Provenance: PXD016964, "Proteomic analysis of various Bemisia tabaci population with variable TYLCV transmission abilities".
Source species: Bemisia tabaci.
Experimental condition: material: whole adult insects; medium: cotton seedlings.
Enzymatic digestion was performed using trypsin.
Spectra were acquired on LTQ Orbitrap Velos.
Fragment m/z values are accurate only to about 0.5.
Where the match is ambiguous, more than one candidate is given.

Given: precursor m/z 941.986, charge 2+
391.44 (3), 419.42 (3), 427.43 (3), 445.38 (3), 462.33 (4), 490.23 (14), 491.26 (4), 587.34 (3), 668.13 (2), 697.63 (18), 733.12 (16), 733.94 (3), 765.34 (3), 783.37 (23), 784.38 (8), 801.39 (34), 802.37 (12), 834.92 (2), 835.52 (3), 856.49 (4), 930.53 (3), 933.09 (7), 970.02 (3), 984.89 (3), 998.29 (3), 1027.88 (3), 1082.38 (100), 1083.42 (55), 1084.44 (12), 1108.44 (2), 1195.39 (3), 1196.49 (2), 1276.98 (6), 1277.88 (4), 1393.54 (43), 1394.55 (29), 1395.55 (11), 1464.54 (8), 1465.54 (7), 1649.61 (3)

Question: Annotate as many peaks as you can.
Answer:
1082.38  y(10)
1083.42  y(10) M+1
1393.54  y(13)
801.39  b(8)
1394.55  y(13) M+1
783.37  b(8)-H2O
697.63  y(13)^2
733.12  y(14)^2
490.23  b(5)
802.37  b(8) M+1
784.38  b(8)-H2O M+1
1464.54  y(14)
933.09  prec-H2O^2
1465.54  y(14) M+1
462.33  a(5)
856.49  y(8)
491.26  b(5) M+1
1195.39  y(11)
1649.61  b(16)
587.34  b(6)
834.92  y(16)^2
1196.49  y(11) M+1

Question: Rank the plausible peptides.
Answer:
#1 DVGFAPTIPEGGYFVVSK | 99%

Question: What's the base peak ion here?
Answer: Peak m/z 1082.38 -> y(10): the last 10 residues (PEGGYFVVSK), charge 1+.

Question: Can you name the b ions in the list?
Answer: b5, b6, b8 and b16.

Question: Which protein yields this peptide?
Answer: Aminotransferase class I/classII large domain-containing protein (BEMITA_LOCUS7983, A0A9P0A8X4), residues 366 to 383.